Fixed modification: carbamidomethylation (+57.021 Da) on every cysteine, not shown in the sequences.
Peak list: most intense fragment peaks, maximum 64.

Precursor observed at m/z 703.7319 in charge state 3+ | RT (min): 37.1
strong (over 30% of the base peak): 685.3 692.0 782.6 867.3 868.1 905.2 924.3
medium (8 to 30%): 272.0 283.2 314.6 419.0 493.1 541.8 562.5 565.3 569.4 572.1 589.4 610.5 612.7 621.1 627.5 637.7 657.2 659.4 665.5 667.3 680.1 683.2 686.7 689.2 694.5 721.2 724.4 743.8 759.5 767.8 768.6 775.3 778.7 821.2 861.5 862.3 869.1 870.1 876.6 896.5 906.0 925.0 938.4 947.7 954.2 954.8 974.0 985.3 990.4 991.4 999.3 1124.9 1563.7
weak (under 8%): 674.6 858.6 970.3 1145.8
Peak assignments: 759.5 [y7], 686.7 [y13 2+], 861.5 [y16 2+], 905.2 [y17 2+], 954.8 [y18 2+], 896.5 [b9], 1563.7 [b15], 782.6 [b15 2+], 627.5 [y6-H2O], 283.2 [b3-H2O], 610.5 [b12-H2O 2+]
Call: NSVSHNVSALDLLNVKTVAK
Estimated confidence: strong
Elemental formula: C91H157N27O30 | Calculated monoisotopic mass: 2108.1590 Da | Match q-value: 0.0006 | Order not shown by the fragments: N1-S2, H5-V7, S8-A9, L10-L13, N14-V15, K16-K20

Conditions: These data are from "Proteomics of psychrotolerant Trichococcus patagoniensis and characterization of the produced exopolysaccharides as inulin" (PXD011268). The sample was prepared from Trichococcus patagoniensis. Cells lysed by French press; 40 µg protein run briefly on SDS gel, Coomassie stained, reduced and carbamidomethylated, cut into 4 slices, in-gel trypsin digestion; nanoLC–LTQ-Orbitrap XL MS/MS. Recorded for this sample: strain: DSM 18806T; material: cells; treatment: growth at 30 °C; extract: French press lysate, in-gel tryptic digest; fraction: gel slice d. Digestion was done with trypsin. Fragmentation | CID. The fragment scans are low resolution (about ±0.5 m/z).